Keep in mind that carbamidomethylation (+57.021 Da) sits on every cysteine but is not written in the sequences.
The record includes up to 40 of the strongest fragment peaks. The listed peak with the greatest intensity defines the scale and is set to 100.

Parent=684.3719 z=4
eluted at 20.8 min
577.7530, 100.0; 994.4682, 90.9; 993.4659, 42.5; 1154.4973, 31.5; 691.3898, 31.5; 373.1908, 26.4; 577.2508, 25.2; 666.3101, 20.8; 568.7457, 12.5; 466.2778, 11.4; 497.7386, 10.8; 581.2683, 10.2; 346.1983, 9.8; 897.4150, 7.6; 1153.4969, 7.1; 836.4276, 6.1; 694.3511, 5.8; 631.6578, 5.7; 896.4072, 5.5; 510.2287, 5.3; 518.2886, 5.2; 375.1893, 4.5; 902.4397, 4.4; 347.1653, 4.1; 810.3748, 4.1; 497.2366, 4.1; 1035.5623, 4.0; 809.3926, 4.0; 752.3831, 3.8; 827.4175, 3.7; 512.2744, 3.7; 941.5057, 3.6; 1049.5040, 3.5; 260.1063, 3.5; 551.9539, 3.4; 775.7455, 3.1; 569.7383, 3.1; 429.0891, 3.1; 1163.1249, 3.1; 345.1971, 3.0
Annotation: y4 466.2778 | y6 691.3898 | y6²⁺ 346.1983 | y22²⁺ 1163.1249 | y22³⁺ 775.7455
Likeliest peptide: AAVPAPAAAQPRPSVQESTTLPQPPPR
Probability correct: 60%
Runners-up: none in contention
Neutral mass: 2733.458 Da
Likely co-fragmented peptide: LVCPSDIAYGDR (2+), giving y3 347.1653 | b3 373.1908 | y4 510.2287 | y5 581.2683 | y6 694.3511 | y8 896.4072 | y9 993.4659 | y10 1153.4969

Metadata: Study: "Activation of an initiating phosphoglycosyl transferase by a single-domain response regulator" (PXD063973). The biological source of the sample is Myxococcus xanthus DK 1622. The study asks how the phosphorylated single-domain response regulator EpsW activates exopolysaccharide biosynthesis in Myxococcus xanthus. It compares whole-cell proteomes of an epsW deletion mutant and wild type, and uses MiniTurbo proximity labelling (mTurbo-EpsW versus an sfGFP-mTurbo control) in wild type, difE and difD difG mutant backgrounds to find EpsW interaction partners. Sample conditions: strain: DK1622 background; material: cells. Enzyme: trypsin. Spectra were acquired by HCD fragmentation; the instrument was Orbitrap Exploris 480.